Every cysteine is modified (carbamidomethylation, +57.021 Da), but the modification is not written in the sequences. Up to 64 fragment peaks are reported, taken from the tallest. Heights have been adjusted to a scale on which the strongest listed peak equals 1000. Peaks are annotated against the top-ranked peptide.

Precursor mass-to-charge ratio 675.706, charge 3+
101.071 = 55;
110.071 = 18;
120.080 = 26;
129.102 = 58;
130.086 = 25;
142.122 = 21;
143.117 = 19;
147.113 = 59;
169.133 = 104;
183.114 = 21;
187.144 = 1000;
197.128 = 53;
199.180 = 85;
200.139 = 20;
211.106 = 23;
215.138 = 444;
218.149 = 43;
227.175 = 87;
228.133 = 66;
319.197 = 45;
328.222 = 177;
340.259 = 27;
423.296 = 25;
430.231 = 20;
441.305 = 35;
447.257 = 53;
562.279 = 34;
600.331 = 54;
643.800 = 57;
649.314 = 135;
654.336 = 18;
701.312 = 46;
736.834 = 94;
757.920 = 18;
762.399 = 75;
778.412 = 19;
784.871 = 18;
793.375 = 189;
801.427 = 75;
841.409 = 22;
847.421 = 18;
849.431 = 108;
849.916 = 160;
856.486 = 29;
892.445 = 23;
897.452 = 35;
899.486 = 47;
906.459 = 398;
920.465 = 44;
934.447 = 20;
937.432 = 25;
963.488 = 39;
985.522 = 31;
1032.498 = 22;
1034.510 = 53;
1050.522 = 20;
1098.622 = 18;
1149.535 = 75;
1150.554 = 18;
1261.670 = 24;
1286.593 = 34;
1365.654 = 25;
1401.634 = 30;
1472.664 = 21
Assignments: {"129.10": "y(1)-H2O", "130.09": "y(1)-NH3", "147.11": "y(1)", "200.14": "a(2)", "211.11": "b(2)-NH3", "228.13": "b(2)", "600.33": "y(6)", "757.92": "y(15) 2+", "801.43": "y(16) 2+", "856.49": "y(9)", "899.49": "y(18) 2+", "985.52": "y(10)", "1098.62": "y(11)", "1261.67": "y(12)"}
Leading candidate: INPVSGPVYIEGAKPGDALK
Probability: 90%
Modified residues: none | Matched intensity: 11% | Measured neutral mass: 2024.096 Da
Further peaks fit a co-eluting peptide: TILLLADHDNASLSDQTAK (3+, m/z 676.02): b(2) 215.14, y(2) 218.15, y(3) 319.20, b(3) 328.22, b(4) 441.31, y(4) 447.26, y(5) 562.28, y(6) 649.31, y(7) 762.40, y(8) 849.43, y(9) 920.47, y(10) 1034.51, y(11) 1149.54, y(12) 1286.59, y(14) 1472.66

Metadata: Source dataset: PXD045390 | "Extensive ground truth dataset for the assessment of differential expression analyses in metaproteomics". Peptides were produced with trypsin as the protease. Data were collected with HCD fragmentation on Orbitrap Exploris 480.